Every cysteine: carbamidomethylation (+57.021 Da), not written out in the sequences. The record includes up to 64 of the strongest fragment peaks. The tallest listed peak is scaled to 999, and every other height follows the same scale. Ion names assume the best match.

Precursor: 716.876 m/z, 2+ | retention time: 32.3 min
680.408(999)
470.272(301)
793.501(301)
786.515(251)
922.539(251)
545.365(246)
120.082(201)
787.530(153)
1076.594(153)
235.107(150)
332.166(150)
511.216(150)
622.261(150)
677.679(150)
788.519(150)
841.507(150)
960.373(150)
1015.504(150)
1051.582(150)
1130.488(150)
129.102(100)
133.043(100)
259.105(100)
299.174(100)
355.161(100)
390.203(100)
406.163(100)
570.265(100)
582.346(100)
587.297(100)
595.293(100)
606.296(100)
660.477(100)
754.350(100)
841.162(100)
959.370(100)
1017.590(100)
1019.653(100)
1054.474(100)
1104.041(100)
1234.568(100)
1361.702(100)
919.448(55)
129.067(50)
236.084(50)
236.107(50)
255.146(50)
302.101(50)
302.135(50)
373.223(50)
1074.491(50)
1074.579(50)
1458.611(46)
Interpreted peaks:
ion	m/z
y3	373.223
y4	470.272
y6	680.408
y7	793.501
y8	922.539
y9	1051.582
b2	235.107
b4	511.216
y2-NH3	255.146
b5-H2O	622.261
internal FEE	406.163
immonium F	120.082
Candidate peptides:
1. SFFEELPIPTPR, 99%
Elemental formula: C68H101N15O19
Calculated mass: 1431.7398 Da
Intensity explained: 39%
Cleavages seen: 7 of 11
Observed mass: 1431.737 Da
Order taken from the database: S1-F2, P7-I8, T10-R12

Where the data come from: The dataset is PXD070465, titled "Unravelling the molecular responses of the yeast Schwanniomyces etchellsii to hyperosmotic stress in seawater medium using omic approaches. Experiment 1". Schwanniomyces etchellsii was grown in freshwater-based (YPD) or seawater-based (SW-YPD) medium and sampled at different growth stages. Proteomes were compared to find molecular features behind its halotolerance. Recorded for this sample: organism: Schwanniomyces etchellsii; strain: CECT 11406; material: yeast cells. Peptides were generated by digestion with trypsin. Tandem mass spectra were obtained on TripleTOF 6600+.